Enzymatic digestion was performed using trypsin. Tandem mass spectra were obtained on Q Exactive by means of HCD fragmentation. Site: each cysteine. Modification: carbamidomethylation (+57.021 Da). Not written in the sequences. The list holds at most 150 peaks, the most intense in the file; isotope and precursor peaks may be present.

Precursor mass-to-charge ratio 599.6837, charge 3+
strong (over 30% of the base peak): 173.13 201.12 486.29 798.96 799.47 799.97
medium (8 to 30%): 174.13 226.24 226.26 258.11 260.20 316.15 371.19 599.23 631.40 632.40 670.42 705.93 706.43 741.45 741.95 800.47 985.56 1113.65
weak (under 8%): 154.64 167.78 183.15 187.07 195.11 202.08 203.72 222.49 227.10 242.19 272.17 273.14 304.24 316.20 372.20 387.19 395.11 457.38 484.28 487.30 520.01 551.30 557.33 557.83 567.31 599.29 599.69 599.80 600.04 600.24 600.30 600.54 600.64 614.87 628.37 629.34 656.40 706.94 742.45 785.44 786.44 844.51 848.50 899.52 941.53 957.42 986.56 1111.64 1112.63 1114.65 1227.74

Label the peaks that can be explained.
y2 +LK = 260.20, y4 +PE = 486.29, y6 +AV = 656.40, y7 +E = 785.44, y9 +SI = 985.56, y10 +K = 1113.65, y10 2+ = 557.33, y12 2+ +LI = 670.42, y13 2+ +A = 705.93, y14 2+ +A = 741.45, y15 2+ +D = 798.96, y16 2+ +V = 848.50, b2 +TV = 201.12, b3 +D = 316.15, b4 +A = 387.19, b9 = 899.52, y2-H2O = 242.19, y9-H2O 2+ = 484.28, a2 = 173.13, parent 3+ = 599.69, internal DA = 187.07, internal PE = 227.10, internal DAA = 258.11, internal DAAL = 371.19, a2 M+1 = 174.13, internal DAAL M+1 = 372.20, y4 M+1 = 487.30, y10 2+ M+1 = 557.83, y13 2+ M+1 = 706.43, y13 2+ M+2 = 706.94, y14 2+ M+1 = 741.95, y14 2+ M+2 = 742.45, y7 M+1 = 786.44, y15 2+ M+1 = 799.47, y15 2+ M+2 = 799.97, y15 2+ M+3 = 800.47, y9 M+1 = 986.56, y10 M+1 = 1114.65

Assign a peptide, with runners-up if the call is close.
TVDAALIKSIEAVPELK - near certain